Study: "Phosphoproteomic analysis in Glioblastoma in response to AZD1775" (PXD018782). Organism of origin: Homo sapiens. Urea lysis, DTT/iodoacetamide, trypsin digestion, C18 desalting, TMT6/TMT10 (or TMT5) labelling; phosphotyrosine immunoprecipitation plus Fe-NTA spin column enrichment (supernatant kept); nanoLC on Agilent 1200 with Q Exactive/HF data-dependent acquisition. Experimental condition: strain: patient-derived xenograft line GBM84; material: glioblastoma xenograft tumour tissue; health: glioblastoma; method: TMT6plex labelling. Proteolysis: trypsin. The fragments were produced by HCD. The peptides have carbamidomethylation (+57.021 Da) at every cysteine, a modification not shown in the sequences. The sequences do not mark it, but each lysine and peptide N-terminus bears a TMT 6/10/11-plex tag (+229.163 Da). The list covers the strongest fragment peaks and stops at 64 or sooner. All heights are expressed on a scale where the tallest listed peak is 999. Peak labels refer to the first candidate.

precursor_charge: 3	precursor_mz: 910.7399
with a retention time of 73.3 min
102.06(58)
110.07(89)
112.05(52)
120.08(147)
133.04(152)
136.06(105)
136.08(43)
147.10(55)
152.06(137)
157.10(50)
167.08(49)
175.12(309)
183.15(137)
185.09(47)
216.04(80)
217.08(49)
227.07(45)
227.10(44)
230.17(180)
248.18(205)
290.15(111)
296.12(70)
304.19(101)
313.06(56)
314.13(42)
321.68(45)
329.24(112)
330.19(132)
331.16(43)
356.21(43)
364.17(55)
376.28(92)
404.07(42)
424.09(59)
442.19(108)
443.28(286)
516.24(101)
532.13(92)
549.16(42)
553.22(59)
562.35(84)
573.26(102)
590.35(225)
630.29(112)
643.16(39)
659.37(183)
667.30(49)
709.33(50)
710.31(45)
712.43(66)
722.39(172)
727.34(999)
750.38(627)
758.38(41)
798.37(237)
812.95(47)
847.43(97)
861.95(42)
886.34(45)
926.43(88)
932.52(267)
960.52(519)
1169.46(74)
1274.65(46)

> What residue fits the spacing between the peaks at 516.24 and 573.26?
For a gap of 57.02, the match is glycine (G), with residue mass 57.02.

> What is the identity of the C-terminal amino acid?
It is arginine (R).

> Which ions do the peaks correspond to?
ion	m/z
y1 +R	175.12
y2 +D	290.15
y4 +PE	516.24
y5 +G	573.26
y6 +G	630.29
y7 +P	727.34
y7 2+	364.17
y8 +A	798.37
y9 +Q	926.43
y10 +Y(ph)	1169.46
b1 +V	329.24
b2 +N	443.28
b3 +F	590.35
b4 +C	750.38
b5 +P	847.43
b6 +L	960.52
y7-H2O	709.33
y7-NH3	710.31
a3	562.35
a4	722.39
a6	932.52
PS-CO internal	157.10
PS-H2O internal	167.08
PS internal	185.09
SE internal	217.08
PE internal	227.10
PSE-H2O internal	296.12
PSE internal	314.13
CY(ph) internal	404.07
PSEQ internal	442.19
QCY(ph) internal	532.13
PGGPED internal	553.22
immonium E	102.06
immonium F	120.08
immonium C(cam)	133.04
immonium Y	136.08
immonium Y(ph)	216.04
whole tag	230.17

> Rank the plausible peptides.
VNFCPLPSEQCY(ph)QAPGGPEDR
Posterior probability: 95%
Next best: none found